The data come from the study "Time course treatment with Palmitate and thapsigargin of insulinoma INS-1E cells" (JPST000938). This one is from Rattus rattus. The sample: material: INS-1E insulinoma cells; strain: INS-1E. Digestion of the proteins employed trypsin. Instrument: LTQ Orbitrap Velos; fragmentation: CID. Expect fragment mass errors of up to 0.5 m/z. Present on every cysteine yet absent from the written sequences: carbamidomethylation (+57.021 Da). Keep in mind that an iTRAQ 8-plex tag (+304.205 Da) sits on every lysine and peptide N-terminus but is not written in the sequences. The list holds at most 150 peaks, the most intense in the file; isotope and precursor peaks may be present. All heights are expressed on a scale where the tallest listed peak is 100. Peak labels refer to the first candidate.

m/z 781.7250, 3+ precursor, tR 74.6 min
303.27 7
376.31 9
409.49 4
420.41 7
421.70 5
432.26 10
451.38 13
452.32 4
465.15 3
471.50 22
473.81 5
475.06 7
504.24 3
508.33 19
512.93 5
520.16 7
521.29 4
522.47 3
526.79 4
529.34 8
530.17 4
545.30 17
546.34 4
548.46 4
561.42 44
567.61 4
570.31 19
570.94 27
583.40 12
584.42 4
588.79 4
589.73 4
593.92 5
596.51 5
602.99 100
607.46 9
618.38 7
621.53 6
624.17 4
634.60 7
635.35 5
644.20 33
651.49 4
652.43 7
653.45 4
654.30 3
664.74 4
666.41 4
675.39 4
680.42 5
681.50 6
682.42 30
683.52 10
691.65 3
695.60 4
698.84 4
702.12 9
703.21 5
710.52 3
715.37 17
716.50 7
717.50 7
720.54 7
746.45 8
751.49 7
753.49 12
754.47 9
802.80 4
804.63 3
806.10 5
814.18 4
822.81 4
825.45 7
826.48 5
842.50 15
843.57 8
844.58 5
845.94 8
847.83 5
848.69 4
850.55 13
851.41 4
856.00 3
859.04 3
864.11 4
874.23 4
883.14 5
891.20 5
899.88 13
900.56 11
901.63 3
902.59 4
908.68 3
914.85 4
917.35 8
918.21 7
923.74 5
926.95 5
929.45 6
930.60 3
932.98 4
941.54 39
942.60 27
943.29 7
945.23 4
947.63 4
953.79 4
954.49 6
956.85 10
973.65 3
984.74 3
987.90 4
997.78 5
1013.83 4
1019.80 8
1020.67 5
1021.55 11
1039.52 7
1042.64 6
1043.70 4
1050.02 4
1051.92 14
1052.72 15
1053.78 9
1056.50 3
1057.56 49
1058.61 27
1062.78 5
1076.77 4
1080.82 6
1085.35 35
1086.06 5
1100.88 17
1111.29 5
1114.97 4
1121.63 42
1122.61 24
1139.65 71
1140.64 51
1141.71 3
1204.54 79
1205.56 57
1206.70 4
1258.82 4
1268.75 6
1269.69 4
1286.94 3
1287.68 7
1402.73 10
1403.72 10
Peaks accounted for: 303.27 = y3+; 432.26 = y4+; 545.30 = y5+; 715.37 = y7+; 941.54 = y9+; 471.50 = y9++; 1042.64 = y10+; 1139.65 = y11+; 570.31 = y11++; 644.20 = y12++; 583.40 = b2+; 682.42 = b3+; 842.50 = b4+; 929.45 = b5+; 1057.56 = b6+; 1204.54 = b7+; 602.99 = b7++; 1402.73 = b9+; 702.12 = b9++; 850.55 = b12++; 899.88 = b13++; 956.85 = b14++; 1085.35 = b17++; 561.42 = y11-H2O++; 1039.52 = b6-H2O+; 546.34 = y5+ 13C; 584.42 = b2+ 13C; 683.52 = b3+ 13C; 716.50 = y7+ 13C; 843.57 = b4+ 13C; 930.60 = b5+ 13C; 942.60 = y9+ 13C; 1043.70 = y10+ 13C; 1058.61 = b6+ 13C; 1140.64 = y11+ 13C; 1205.56 = b7+ 13C; 1403.72 = b9+ 13C
Likeliest peptide: DYVCSQFPTPEAVLEGAR
Probability correct: 0.99
Modified residues: only the fixed ones; Molecular formula: C96[13C]7H159N26[15N]O33S; Calculated monoisotopic mass: 2342.1520 Da; Intensity explained: 56%; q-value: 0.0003; Precursor neutral mass: 2342.153 Da; Order taken from the database: D1-Y2, P10-E11, G16-A17